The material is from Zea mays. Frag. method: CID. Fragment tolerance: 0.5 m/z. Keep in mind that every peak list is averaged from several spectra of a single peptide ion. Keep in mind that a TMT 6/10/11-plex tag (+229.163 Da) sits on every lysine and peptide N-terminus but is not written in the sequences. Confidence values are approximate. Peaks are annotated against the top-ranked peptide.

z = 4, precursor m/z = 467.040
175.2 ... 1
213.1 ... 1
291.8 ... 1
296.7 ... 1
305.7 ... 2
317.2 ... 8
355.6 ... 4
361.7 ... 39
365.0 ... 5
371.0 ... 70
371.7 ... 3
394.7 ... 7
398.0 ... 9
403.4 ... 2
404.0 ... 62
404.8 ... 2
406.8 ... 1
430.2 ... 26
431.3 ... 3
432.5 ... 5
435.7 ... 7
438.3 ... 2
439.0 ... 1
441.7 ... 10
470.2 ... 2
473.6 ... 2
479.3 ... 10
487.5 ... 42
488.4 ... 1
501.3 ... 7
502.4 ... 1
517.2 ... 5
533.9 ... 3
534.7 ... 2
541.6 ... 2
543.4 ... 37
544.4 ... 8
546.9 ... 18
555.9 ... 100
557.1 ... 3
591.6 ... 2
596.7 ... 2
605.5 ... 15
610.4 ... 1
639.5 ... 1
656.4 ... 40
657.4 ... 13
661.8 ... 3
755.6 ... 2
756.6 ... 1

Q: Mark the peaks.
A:
  317.2 y3
  430.2 y4
  543.4 y5
  656.4 y6
  755.6 y7
  501.3 b3
  487.5 b5^2
  555.9 b6^2
  371.0 b6^3
  605.5 b7^2
  404.0 b7^3
  661.8 b8^2
  441.7 b8^3
  479.3 b9^3
  546.9 b6-18^2
  431.3 y4 13C
  502.4 b3 13C
  544.4 y5 13C
  657.4 y6 13C
  756.6 y7 13C

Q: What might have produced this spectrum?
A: GVDKDHVLLLAAR
ID confidence: 0.99
Next best: n/a

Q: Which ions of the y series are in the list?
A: y3, y4, y5, y6 and y7.

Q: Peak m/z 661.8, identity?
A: m/z 661.8 is assigned as b8^2, that is, the first 8 residues (GVDKDHVL), charge 2+.

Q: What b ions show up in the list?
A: b3, b5, b6, b7, b8 and b9.